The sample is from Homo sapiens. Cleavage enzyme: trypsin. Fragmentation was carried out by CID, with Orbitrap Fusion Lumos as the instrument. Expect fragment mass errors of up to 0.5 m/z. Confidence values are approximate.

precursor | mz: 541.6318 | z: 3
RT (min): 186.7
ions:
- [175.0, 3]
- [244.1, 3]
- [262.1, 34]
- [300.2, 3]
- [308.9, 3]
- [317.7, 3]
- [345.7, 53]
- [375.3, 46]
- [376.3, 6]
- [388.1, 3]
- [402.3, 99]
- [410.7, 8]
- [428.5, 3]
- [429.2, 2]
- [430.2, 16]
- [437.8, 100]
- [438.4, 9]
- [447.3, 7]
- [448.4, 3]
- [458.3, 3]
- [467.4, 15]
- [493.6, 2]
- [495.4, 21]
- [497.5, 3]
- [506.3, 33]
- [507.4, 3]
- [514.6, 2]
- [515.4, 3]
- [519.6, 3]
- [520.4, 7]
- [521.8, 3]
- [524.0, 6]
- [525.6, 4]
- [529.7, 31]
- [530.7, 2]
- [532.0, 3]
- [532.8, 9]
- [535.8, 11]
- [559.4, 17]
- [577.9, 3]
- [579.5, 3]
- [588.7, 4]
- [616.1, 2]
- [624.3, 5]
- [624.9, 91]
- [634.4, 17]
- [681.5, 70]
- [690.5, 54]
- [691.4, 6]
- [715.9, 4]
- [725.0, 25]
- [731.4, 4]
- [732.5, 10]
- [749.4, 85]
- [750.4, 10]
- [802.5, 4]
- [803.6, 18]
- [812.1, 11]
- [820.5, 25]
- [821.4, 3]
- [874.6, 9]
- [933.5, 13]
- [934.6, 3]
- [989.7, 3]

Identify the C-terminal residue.
That is arginine (R).

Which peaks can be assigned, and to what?
y_2 262.1 | y_3 375.3 | y_4 506.3 | y_5 634.4 | y_5^2 317.7 | y_6 749.4 | y_7 820.5 | y_7^2 410.7 | y_8 933.5 | y_8^2 467.4 | b_2 430.2 | b_4 690.5 | b_4^2 345.7 | b_5 803.6 | b_6 874.6 | b_6^2 437.8 | b_7 989.7 | b_7^2 495.4 | b_8^2 559.4 | b_9^2 624.9 | b_10^2 681.5 | b_11^2 725.0 | y_6-18 731.4 | y_7-18 802.5 | b_11-18^2 715.9 | a_3 515.4 | precursor-18^3 535.8 | y_3+i 376.3 | y_4+i 507.4 | b_4+i 691.4 | y_6+i 750.4 | y_7+i 821.4 | y_8+i 934.6

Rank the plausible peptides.
(+229.16)-TVLM(+15.99)LADQMISR, almost certain, 99%

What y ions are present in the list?
y2, y3, y4, y5, y6, y7 and y8.

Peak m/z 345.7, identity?
The signal at m/z 345.7 corresponds to b_4^2, namely the first 4 residues (TVLM), charge 2+.

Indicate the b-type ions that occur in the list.
b2, b4, b5, b6, b7, b8, b9, b10 and b11.

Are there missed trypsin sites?
No missed cleavages.